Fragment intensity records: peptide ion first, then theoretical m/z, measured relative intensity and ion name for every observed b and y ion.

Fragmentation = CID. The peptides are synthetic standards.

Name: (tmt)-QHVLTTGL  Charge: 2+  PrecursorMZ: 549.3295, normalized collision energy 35
189.123 3 y2
290.171 16 y3
354.224 36 b4²⁺
358.229 5 b1
391.219 23 y4
404.748 28 b5²⁺
455.271 28 b6²⁺
483.782 70 b7²⁺
495.288 24 b2
504.303 19 y5
594.356 50 b3
603.371 5 y6
707.440 100 b4
740.430 3 y7
808.488 42 b5
909.536 1 b6

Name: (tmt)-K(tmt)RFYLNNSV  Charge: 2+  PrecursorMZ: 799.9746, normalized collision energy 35
433.204 1 y4
506.764 1 y8²⁺
527.334 13 b4²⁺
546.288 2 y5
583.876 16 b5²⁺
587.428 8 b1
640.898 41 b6²⁺
697.919 40 b7²⁺
709.352 3 y6
741.435 100 b8²⁺
743.529 14 b2
856.420 1 y7
890.598 3 b3
1012.521 8 y8
1053.661 6 b4
1166.745 5 b5
1280.788 4 b6

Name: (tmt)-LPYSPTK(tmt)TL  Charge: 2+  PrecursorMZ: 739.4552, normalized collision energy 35
343.254 42 b1
438.274 1 y6²⁺
568.332 6 y8²⁺
590.407 2 y3
603.370 4 b3
623.384 12 b7²⁺
673.908 9 b8²⁺
690.402 17 b4
691.455 5 y4
788.508 17 y5
875.540 10 y6
1038.603 3 y7
1135.656 100 y8

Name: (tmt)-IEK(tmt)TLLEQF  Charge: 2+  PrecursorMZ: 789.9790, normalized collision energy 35
294.145 2 y2
343.254 5 b1
465.805 16 b4²⁺
472.297 8 b2
522.347 41 b5²⁺
578.889 56 b6²⁺
643.410 84 b7²⁺
707.440 100 b8²⁺
750.403 1 y6
829.555 4 b3
930.602 4 b4
1043.687 10 b5
1107.661 8 y7
1156.771 13 b6
1236.704 9 y8
1285.813 12 b7